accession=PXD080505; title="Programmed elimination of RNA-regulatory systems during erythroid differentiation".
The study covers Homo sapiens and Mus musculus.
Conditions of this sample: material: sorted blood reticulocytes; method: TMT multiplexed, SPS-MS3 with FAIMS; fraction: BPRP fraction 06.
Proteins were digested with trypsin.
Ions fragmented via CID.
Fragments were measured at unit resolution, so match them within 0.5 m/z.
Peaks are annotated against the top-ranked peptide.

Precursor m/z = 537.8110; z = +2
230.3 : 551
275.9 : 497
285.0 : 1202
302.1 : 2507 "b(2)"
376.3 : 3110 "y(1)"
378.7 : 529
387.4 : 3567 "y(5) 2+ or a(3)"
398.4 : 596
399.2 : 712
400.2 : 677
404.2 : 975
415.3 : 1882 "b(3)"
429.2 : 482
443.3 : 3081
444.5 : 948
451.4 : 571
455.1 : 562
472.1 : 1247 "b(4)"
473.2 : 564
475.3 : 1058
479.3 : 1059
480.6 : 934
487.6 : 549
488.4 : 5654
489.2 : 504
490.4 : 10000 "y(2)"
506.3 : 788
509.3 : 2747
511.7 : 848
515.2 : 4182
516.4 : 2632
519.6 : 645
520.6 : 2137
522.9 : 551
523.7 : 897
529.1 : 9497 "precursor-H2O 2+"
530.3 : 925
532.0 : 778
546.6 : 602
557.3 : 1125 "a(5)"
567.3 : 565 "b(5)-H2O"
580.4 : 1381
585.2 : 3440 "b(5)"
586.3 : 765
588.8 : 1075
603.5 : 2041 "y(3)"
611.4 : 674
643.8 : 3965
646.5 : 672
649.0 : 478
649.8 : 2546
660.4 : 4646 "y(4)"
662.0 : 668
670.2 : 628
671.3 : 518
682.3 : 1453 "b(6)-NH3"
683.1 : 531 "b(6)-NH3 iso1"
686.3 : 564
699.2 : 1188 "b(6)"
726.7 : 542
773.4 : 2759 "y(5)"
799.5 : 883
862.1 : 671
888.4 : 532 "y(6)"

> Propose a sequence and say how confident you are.
WDLGLNK(tmt)
Assignment confidence: 99%
Not ruled out: none close

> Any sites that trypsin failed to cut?
None.

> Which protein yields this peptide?
Regulator of nonsense transcripts 1 (UPF1, Q92900, Homo sapiens), residues 333 to 339; number of other genes with the same peptide: 1.